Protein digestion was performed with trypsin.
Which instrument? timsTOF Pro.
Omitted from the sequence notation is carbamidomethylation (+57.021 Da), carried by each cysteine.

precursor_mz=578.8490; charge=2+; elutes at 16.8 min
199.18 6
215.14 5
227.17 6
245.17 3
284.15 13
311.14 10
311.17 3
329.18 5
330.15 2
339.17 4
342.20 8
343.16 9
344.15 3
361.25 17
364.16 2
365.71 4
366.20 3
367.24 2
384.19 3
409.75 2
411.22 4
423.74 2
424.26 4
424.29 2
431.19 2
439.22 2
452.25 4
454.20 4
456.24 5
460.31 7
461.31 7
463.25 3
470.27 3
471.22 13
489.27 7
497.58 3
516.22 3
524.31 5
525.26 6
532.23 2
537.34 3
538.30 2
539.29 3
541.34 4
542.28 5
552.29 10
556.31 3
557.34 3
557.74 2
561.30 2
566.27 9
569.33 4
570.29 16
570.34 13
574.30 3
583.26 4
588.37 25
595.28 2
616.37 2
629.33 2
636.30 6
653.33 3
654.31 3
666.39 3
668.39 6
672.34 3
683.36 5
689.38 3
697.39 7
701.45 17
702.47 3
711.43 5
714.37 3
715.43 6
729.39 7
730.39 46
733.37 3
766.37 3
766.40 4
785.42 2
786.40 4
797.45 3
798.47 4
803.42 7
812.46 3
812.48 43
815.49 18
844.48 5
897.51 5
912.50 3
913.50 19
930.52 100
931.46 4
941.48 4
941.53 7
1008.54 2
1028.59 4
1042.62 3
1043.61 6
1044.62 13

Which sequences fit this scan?
IIDNLQVTIK
Probability: 0.99

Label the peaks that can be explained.
930.52 is y8 | 588.37 is y5 | 913.50 is y8-NH3 | 815.49 is y7 | 701.45 is y6 | 361.25 is y3 | 570.34 is precursor-NH3(2+) | 471.22 is DNLQ internal | 342.20 is b3 | 460.31 is y4 | 697.39 is b6 | 1043.61 is y9 | 227.17 is b2 | 199.18 is a2 | 456.24 is b4 | 329.18 is QVT internal | 897.51 is b8 | 798.47 is y7-NH3 | 569.33 is b5 | 912.50 is y8-H2O | 311.17 is QVT-H2O internal | 439.22 is b4-NH3

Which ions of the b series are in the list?
b2, b3, b4, b5, b6 and b8.

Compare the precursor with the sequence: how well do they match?
Theoretical m/z = 578.8504, thus error = -2.5 ppm.